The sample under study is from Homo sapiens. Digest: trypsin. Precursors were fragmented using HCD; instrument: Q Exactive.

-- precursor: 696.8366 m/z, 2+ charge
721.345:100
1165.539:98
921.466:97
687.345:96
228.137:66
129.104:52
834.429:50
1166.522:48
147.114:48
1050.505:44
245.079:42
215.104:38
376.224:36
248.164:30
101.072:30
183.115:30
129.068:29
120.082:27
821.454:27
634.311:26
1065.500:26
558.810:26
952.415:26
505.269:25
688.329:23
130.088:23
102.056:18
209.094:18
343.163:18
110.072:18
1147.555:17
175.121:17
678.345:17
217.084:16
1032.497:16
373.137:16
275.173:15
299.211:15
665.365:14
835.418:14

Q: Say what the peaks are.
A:
- 147.114: y1
- 275.173: y2
- 376.224: y3
- 505.269: y4
- 634.311: y5
- 721.345: y6
- 834.429: y7
- 921.466: y8
- 1050.505: y9
- 1165.539: y10
- 129.068: b2
- 228.137: b3
- 343.163: b4
- 129.104: y1-H2O
- 130.088: y1-NH3
- 1032.497: y9-H2O
- 101.072: a2
- 688.329: precursor-NH3++
- 215.104: internal-VD
- 217.084: internal-ES
- 245.079: internal-DE
- 102.056: imm E

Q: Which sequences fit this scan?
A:
1. GAVDESLSEETQK: almost certain, 99%

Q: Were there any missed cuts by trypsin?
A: No.